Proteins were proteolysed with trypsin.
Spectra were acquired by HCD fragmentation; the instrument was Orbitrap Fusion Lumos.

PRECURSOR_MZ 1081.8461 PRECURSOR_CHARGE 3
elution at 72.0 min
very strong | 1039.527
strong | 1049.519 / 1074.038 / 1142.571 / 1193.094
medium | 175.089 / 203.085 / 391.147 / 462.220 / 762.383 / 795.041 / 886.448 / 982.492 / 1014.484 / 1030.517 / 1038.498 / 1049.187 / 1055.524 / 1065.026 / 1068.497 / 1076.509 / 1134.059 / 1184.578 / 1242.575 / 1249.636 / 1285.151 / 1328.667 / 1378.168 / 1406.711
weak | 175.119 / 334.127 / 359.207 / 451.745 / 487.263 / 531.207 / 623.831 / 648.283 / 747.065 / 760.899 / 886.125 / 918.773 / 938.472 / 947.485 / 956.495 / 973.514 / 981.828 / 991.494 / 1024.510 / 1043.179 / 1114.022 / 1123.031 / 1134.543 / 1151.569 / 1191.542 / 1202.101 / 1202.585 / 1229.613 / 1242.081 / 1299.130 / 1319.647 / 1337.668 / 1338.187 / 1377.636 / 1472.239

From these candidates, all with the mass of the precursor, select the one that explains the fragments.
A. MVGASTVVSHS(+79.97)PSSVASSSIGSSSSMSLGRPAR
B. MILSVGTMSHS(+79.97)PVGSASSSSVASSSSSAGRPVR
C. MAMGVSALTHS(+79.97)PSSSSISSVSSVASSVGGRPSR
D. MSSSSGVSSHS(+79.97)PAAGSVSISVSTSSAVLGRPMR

C fits best. Ion types: b and y; matched: 1 for A, 1 for B, 15 for C and 1 for D.

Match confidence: 90%
Fragment annotation: 175.089 = a2, 175.119 = y1, 203.085 = b2, 334.127 = b3, 359.207 = y3, 391.147 = b4, 451.745 = y9^2, 487.263 = y10^2, 623.831 = y13^2, 648.283 = b7, 938.472 = y20-H2O^2, 947.485 = y20^2, 956.495 = y10-NH3, 973.514 = y10, 982.492 = y21-NH3^2, 1014.484 = y31^3, 1030.517 = y22-H2O^2, 1039.527 = y22^2, 1049.187 = precursor-H3PO4^3, 1049.519 = precursor-H3PO4^3 13C, 1068.497 = b11-H3PO4, 1074.038 = y23-H3PO4^2, 1114.022 = y23-H2O^2, 1123.031 = y23^2, 1191.542 = y24^2, 1193.094 = y25-H3PO4^2, 1229.613 = y13-NH3, 1242.081 = y25^2, 1242.575 = y25^2 13C, 1249.636 = y26-H3PO4^2, 1285.151 = y27-H3PO4^2, 1406.711 = y30-H3PO4^2, 1472.239 = y31-H3PO4^2